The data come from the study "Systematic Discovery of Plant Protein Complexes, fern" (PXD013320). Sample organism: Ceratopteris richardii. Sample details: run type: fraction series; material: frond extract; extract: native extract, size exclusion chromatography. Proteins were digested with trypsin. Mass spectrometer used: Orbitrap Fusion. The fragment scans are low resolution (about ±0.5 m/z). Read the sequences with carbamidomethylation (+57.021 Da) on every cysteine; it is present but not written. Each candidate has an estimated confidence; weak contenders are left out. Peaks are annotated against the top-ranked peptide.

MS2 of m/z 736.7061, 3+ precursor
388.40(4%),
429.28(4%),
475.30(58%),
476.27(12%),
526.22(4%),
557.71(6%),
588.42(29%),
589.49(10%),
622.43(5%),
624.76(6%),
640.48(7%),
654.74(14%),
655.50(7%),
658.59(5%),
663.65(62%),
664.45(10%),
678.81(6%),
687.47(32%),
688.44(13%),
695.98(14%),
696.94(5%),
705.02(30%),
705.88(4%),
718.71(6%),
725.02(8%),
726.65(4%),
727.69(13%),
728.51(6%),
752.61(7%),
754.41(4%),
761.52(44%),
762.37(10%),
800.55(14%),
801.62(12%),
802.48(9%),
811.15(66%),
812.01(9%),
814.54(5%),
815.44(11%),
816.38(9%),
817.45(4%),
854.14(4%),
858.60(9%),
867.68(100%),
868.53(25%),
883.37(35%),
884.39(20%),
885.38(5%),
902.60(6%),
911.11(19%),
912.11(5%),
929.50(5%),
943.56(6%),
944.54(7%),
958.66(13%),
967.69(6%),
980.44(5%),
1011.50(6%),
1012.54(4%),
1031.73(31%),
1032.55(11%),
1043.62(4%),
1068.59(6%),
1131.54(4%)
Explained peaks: 388.40 (y3) | 475.30 (y4) | 476.27 (y4 M+1) | 588.42 (y5) | 589.49 (y5 M+1) | 640.48 (b12++) | 663.65 (y12++) | 687.47 (y6) | 688.44 (y6 M+1) | 695.98 (b13-H2O++) | 705.02 (b13++) | 761.52 (b14++) | 800.55 (y7) | 811.15 (b15++) | 858.60 (b16-H2O++) | 867.68 (b16++) | 883.37 (b8) | 884.39 (b8 M+1) | 911.11 (b17++) | 929.50 (y8) | 958.66 (b18-H2O++) | 967.69 (b18++) | 980.44 (b9) | 1031.73 (b19++)
ID: LDDHVTSDPPDSELVLSIQK
ID confidence: 0.99
Elemental formula: C95H154N24O36
Theoretical neutral mass: 2207.0958 Da
Precursor error: +0.3 ppm
Backbone bonds with an ion: 10 of 19
Protein's organism: Ceratopteris richardii